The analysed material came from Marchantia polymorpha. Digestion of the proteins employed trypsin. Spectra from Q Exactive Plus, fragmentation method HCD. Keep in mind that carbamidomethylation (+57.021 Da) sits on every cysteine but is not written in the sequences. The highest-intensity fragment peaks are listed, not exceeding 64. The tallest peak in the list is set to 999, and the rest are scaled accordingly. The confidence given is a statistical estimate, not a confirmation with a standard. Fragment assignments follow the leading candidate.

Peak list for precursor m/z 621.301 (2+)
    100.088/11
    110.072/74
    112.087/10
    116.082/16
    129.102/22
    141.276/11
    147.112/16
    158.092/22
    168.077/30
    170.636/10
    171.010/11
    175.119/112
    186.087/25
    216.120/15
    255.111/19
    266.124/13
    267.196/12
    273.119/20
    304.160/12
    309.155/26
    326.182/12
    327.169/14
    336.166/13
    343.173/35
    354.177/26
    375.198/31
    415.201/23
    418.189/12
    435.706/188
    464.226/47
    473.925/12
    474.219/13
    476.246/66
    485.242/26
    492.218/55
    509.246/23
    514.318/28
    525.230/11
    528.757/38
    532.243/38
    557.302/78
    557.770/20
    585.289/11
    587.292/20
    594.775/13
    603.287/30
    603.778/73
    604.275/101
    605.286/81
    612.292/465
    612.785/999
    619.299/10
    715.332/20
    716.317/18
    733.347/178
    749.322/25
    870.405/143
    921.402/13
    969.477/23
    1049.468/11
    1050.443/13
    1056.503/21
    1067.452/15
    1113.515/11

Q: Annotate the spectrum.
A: 175.119 is y1, 304.160 is y2, 375.198 is y3, 476.246 is y4, 605.286 is y5, 733.347 is y6, 870.405 is y7, 435.706 is y7^2, 969.477 is y8, 485.242 is y8^2, 1056.503 is y9, 528.757 is y9^2, 186.087 is b2, 273.119 is b3, 509.246 is b5, 715.332 is y6-H2O, 716.317 is y6-NH3, 168.077 is b2-H2O, 255.111 is b3-H2O, 354.177 is b4-H2O, 492.218 is b5-NH3, 619.299 is b6-H2O, 749.322 is b7-NH3, 921.402 is b9-NH3, 1049.468 is b10-H2O, 1050.443 is b10-NH3, 525.230 is b10-H2O^2, 158.092 is a2, 612.292 is precursor-H2O^2, 612.785 is precursor-NH3^2, 266.124 is internal-HQ, 110.072 is H immonium, 112.087 is R-NH3 immonium

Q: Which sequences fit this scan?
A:
1. QGSVHQETAER | probable

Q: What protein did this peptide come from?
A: UDENN domain-containing protein (AXG93_763s1430, A0A176WPT7), residues 209 to 219.